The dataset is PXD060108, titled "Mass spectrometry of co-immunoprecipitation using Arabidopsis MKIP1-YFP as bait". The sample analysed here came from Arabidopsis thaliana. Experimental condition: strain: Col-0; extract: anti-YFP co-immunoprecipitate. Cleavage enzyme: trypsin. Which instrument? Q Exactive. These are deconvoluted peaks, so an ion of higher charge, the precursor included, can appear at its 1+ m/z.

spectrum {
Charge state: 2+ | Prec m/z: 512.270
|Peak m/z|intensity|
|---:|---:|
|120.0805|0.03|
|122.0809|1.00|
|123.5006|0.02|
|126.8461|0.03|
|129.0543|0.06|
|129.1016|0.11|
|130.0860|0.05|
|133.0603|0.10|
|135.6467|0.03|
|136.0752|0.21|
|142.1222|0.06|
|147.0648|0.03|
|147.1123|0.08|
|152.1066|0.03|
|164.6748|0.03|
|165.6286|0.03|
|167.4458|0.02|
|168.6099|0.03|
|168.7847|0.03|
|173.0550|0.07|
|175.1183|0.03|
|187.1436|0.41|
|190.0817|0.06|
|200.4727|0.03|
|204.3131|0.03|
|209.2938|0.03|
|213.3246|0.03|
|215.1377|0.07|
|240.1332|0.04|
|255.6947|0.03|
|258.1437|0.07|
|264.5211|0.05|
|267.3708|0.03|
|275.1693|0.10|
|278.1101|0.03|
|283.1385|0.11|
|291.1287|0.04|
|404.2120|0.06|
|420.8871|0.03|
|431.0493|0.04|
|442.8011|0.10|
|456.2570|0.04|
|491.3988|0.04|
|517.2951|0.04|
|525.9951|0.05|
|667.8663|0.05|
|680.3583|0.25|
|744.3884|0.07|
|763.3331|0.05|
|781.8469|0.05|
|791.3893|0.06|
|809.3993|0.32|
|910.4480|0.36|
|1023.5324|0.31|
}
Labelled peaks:
147.1123 y1 +K
275.1693 y2 +Q
404.2120 y3 +E
517.2951 y4 +L
680.3583 y5 +Y
809.3993 y6 +E
910.4480 y7 +T
215.1377 b2 +IT
129.1016 y1-H2O
130.0860 y1-NH3
258.1437 y2-NH3
791.3893 y6-H2O
187.1436 a2
1023.5324 p
136.0752 immonium Y
Possible identities:
#1 ITEYLEQK	secure
Calculated monoisotopic mass: 1022.5284 Da
Explained intensity: 48%
Cleavages seen: 7 of 7
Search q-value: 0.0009
Measured neutral mass: 1022.525 Da